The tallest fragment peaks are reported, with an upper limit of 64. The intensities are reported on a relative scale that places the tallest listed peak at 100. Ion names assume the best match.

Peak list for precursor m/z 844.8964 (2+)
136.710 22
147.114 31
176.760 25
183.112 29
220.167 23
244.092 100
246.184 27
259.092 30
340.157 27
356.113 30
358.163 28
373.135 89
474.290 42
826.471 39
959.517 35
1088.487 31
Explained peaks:
ion	m/z
y1 +K	147.11
y2 +V	246.18
y4 +EV	474.29
y8	959.52
b2 +NE	244.09
b3 +E	373.14
b3-NH3	356.11
internal EE	259.09
internal EEV	358.16
Call: NEEVEEVQEEEVVK 0.90
Modified residues: none; Chemical formula: C70H113N17O31; Error: -0.4 ppm; Share of listed intensity explained: 68%; Cleavages seen: 6 of 13; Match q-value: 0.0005; From protein: Protein GrpE (grpE, Q97S73); Location: 7-20; Measured neutral mass: 1687.778 Da; Stretches of unproven order: N1-E2, V4-E6, V7-E10, E11-V12

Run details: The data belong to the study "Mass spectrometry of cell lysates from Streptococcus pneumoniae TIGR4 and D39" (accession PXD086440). Species in the dataset: Streptococcus pneumoniae TIGR4 and Streptococcus pneumoniae D39. Proteins were digested with trypsin. The peptides were measured on Q Exactive HF.